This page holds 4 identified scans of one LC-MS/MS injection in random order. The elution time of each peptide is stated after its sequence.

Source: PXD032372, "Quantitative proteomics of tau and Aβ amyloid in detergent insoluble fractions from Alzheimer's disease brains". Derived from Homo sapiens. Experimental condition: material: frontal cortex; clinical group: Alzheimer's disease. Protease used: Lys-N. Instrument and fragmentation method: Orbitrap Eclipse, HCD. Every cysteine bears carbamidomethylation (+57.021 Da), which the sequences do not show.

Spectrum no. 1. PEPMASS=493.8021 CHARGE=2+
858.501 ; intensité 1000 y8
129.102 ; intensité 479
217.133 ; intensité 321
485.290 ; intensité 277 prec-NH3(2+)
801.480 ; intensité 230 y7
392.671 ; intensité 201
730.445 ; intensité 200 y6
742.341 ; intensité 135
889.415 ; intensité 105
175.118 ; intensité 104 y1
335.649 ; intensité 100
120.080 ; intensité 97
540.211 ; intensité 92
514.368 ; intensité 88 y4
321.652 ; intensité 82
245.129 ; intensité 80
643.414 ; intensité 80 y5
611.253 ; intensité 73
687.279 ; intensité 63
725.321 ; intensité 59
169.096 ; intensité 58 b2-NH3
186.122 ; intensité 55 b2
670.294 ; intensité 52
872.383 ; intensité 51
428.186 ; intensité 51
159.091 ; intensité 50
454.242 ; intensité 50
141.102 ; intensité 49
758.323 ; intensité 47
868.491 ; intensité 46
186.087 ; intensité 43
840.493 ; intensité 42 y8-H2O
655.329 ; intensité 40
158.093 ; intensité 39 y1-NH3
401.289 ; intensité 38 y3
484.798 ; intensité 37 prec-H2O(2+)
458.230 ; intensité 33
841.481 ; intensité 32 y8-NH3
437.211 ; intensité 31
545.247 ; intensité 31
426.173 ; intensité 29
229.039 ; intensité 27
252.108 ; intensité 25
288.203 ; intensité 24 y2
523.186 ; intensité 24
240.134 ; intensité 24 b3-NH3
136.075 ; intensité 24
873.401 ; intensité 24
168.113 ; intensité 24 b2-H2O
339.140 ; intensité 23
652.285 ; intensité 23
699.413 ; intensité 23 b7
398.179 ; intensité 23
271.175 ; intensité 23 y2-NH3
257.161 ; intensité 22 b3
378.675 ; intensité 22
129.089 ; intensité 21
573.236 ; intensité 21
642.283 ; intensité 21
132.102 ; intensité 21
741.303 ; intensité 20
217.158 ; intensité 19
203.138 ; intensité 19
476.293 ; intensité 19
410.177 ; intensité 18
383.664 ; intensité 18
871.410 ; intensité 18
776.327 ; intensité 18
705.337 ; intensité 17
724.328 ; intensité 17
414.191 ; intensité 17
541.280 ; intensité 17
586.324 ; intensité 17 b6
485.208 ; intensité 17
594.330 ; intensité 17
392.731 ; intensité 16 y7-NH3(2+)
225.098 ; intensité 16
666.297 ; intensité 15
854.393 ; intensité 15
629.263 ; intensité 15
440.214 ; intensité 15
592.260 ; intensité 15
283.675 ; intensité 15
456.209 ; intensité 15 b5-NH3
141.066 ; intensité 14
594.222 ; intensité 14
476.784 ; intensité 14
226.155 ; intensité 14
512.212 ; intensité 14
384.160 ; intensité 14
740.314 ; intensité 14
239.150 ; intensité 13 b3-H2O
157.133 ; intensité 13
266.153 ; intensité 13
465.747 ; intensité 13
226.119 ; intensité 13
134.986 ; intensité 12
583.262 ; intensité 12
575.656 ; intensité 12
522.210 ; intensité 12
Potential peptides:
- KGASEIILR, very strong
Recorded at 31.8 min

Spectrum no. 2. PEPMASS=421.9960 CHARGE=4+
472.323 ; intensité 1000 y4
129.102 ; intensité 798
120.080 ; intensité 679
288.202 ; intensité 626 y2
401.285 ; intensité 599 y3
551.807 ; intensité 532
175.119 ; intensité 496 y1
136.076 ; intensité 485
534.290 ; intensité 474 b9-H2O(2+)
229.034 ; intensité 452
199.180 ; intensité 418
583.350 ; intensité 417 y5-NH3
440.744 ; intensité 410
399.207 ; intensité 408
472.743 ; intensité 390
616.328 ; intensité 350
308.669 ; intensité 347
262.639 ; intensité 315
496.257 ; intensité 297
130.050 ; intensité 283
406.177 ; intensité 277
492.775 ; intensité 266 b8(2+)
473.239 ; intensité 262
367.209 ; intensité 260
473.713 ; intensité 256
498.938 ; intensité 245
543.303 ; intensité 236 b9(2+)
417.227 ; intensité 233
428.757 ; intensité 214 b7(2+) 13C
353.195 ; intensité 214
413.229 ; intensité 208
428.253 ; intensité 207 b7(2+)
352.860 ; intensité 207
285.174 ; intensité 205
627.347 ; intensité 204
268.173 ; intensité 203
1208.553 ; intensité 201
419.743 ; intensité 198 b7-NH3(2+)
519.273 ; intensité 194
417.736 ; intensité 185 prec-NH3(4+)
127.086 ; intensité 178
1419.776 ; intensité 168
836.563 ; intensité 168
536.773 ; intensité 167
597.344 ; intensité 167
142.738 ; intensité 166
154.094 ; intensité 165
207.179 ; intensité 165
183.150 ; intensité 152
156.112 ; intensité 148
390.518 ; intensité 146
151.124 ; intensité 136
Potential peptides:
- KVQTRLEETQALLR, very strong
Recorded at 45.2 min

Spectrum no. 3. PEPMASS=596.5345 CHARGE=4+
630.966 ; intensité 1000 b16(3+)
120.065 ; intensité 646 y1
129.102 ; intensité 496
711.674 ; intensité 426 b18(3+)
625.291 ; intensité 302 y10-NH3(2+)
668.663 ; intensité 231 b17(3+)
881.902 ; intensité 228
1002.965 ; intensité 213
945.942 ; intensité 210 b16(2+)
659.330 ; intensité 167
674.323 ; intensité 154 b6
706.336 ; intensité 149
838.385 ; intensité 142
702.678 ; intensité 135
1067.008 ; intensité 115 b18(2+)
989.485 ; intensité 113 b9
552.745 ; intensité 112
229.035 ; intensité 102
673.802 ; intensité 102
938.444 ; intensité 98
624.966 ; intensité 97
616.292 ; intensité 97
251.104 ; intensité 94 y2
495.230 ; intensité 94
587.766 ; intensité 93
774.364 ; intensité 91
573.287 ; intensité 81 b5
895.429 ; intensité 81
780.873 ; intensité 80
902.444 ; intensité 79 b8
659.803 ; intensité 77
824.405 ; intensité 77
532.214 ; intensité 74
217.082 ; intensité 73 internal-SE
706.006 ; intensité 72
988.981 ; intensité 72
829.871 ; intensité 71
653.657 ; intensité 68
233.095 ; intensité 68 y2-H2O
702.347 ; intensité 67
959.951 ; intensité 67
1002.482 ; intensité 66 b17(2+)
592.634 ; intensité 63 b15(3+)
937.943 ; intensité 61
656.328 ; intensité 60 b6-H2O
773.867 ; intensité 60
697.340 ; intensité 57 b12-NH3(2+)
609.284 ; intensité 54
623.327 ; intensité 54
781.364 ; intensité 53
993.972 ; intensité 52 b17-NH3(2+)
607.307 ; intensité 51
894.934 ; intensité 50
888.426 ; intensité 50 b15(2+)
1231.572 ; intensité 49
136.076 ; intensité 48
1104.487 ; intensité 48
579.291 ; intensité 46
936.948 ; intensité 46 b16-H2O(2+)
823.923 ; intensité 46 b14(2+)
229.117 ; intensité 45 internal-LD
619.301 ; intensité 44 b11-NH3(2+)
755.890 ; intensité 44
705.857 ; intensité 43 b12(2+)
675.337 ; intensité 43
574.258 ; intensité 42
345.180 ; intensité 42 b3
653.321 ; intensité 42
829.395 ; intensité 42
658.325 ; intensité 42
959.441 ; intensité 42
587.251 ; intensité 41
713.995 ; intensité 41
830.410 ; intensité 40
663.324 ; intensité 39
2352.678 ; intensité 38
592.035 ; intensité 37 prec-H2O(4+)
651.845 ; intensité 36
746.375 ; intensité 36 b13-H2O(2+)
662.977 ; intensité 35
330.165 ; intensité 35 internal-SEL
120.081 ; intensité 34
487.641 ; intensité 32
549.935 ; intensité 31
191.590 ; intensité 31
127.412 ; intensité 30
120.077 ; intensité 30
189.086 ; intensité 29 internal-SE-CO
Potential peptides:
- KSELDTIDSQHRVHEDIEMT, very strong
Recorded at 48.7 min

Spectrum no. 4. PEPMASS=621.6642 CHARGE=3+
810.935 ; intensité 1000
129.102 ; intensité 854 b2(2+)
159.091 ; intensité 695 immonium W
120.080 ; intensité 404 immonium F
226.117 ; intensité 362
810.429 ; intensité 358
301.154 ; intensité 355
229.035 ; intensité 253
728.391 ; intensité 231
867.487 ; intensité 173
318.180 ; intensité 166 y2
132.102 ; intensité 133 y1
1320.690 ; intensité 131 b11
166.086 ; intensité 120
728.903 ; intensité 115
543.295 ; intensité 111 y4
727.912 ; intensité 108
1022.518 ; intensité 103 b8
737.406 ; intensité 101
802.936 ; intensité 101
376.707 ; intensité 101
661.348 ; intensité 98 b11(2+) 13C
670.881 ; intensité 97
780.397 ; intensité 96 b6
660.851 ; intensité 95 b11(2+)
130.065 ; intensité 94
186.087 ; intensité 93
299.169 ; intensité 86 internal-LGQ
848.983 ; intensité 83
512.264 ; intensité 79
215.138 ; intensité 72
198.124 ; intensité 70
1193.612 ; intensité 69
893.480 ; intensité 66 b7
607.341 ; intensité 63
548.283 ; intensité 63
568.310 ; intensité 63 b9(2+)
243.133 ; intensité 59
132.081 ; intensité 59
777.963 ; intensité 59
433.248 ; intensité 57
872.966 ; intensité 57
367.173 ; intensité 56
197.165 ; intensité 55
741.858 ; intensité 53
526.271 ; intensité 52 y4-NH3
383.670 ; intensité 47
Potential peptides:
- KKDNFFIELGQPQWL, very strong
Recorded at 99.9 min